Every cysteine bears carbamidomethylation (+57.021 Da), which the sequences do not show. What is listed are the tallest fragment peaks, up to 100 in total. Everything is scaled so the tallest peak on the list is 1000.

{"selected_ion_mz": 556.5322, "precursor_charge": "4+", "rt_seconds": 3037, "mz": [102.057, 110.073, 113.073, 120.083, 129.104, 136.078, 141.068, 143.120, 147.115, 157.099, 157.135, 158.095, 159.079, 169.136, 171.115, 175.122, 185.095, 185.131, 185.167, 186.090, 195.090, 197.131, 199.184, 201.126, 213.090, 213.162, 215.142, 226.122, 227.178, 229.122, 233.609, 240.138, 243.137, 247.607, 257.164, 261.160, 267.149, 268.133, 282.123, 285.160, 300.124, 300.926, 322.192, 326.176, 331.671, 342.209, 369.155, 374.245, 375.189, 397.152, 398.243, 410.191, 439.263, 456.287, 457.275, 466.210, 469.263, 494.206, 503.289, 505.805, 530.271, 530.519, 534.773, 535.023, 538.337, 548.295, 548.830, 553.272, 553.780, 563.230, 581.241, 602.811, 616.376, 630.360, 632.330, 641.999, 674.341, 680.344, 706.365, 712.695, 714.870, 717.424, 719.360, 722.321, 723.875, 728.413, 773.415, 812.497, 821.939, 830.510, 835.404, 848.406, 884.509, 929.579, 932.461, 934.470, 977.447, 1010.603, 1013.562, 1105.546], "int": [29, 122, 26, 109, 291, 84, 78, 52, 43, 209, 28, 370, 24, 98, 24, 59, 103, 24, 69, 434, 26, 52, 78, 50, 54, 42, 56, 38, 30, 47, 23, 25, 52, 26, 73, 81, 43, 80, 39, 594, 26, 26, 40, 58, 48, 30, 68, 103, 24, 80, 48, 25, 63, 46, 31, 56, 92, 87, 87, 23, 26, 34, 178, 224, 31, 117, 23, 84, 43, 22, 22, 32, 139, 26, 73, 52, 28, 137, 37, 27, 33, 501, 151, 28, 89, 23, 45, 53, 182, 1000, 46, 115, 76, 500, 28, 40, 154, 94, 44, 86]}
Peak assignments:
| m/z | ion |
|---|---|
| 158.095 | y1-17 |
| 535.023 | y18^4 13C |
| 157.099 | a2 |
| 821.939 | y13^2 |
| 534.773 | y18^4 |
| 977.447 | y7 |
| 719.360 | y5 |
| 680.344 | y17^3 |
| 110.073 | imm H |
| 548.295 | y13^3 |
| 848.406 | y6 |
| 120.083 | imm F |
| 185.095 | b2 |
| 469.263 | y3 |
| 723.875 | y11^2 |
| 494.206 | internal-PDSGH |
| 1105.546 | y8 |
| 553.272 | y8^2 |
| 136.078 | imm Y |
| 397.152 | internal-DSGH |
| 632.330 | y4 |
| 439.263 | internal-PVEL |
| 175.122 | y1 |
| 326.176 | internal-PVE |
| 641.999 | y16^3 |
| 773.415 | y12^2 |
| 322.192 | y2 |
| 282.123 | internal-SGH |
| 714.870 | y11-18^2 |
| 602.811 | y9^2 |
| 342.209 | internal-VEL |
| 102.057 | imm E |
| 712.695 | y18^3 |
| 300.124 | b3 |
| 563.230 | b6-18 |
| 581.241 | b6 |
Peptide matches:
#1 SPDSGHPVELVKEESYFFR: confident
Formula: C101H147N25O32; Mass error: +15.9 ppm; Share of listed intensity explained: 36%; Backbone bonds with an ion: 15 of 18; Species: Brochothrix thermosphacta

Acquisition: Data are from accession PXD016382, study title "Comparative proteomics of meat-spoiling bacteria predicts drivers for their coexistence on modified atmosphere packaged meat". Protease for the digest: trypsin. Precursors were fragmented using HCD; instrument: Q Exactive HF-X.